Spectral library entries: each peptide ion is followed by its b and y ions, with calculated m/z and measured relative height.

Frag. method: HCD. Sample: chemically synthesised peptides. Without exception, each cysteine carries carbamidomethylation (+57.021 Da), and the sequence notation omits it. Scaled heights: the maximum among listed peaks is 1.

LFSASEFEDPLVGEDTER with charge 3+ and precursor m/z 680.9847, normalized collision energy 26
175.119 <0.12> y1,
261.160 <0.21> b2,
304.162 <0.04> y2,
348.192 <0.04> b3,
403.188 <0.04> y7^2,
405.209 <0.05> y3,
508.256 <0.19> y9^2,
520.236 <0.14> y4,
635.304 <0.06> b6,
649.279 <0.13> y5,
706.300 <1.00> y6,
805.369 <0.39> y7,
1015.505 <0.13> y9,
1026.442 <0.31> b9,
1123.494 <0.09> b10,
1236.578 <0.25> b11,
1406.643 <0.05> y12

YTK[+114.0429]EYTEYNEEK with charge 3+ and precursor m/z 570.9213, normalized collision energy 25
147.113 <0.10> y1,
265.118 <0.23> b2,
276.155 <0.08> y2,
341.656 <0.18> y5^2,
400.185 <0.05> b5^2,
405.198 <0.09> y3,
450.709 <0.09> b6^2,
456.701 <0.14> y7^2,
507.256 <0.06> b3,
515.230 <0.11> b7^2,
519.241 <0.36> y4,
538.233 <0.05> y8^2,
636.299 <0.23> b4,
682.304 <1.00> y5,
723.823 <0.42> y10^2,
774.347 <0.26> y11^2,
799.362 <0.29> b5,
811.347 <0.69> y6,
900.410 <0.16> b6,
912.395 <0.35> y7,
1029.452 <0.09> b7,
1075.458 <0.08> y8,
1204.500 <0.05> y9

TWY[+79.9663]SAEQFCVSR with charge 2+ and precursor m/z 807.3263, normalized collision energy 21
175.119 <0.13> y1,
262.151 <0.43> y2,
288.134 <0.63> b2,
361.219 <0.17> y3,
521.250 <0.50> y4,
531.164 <0.57> b3,
618.196 <0.14> b4,
668.318 <0.45> y5,
689.233 <0.16> b5,
756.802 <0.21> y11^2,
796.377 <0.48> y6,
818.276 <0.27> b6,
925.420 <0.40> y7,
946.334 <0.21> b7,
996.457 <0.22> y8,
1083.489 <0.67> y9,
1093.403 <0.21> b8,
1253.433 <0.11> b9,
1326.518 <1.00> y10,
1352.502 <0.17> b10

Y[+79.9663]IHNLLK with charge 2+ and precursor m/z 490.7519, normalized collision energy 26
147.113 <0.77> y1,
260.197 <0.20> y2,
312.695 <0.33> y5^2,
357.121 <0.07> b2,
369.237 <0.14> y6^2,
373.281 <0.08> y3,
487.324 <0.34> y4,
494.180 <0.27> b3,
608.223 <0.31> b4,
624.383 <0.84> y5,
721.307 <1.00> b5,
737.467 <0.04> y6,
834.391 <0.77> b6

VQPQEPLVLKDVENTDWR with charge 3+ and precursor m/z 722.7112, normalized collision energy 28
228.134 <0.16> b2,
361.198 <0.13> y2,
581.778 <0.01> y9^2,
638.320 <0.01> y10^2,
691.316 <0.02> y5,
792.923 <0.11> y13^2,
820.358 <0.02> y6,
857.444 <0.09> y14^2,
919.427 <0.02> y7,
921.473 <0.03> y15^2,
970.000 <1.00> y16^2,
1034.454 <0.05> y8,
1162.549 <0.03> y9,
1275.633 <0.03> y10,
1584.838 <0.03> y13

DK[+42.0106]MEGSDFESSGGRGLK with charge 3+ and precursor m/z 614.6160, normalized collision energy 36
147.113 <0.21> y1,
286.140 <0.87> b2,
317.218 <0.25> y3,
381.217 <0.07> y8^2,
417.180 <0.15> b3,
445.738 <0.04> y9^2,
519.272 <0.13> y10^2,
530.341 <0.03> y5,
546.223 <0.03> b4,
576.786 <0.07> y11^2,
587.362 <0.32> y6,
620.302 <0.09> y12^2,
648.813 <0.43> y13^2,
674.394 <0.41> y7,
713.334 <0.25> y14^2,
761.426 <1.00> y8,
778.854 <0.34> y15^2,
805.303 <0.03> b7,
890.469 <0.60> y9,
1037.537 <0.34> y10,
1152.564 <0.17> y11,
1239.596 <0.04> y12,
1296.618 <0.22> y13,
1425.661 <0.04> y14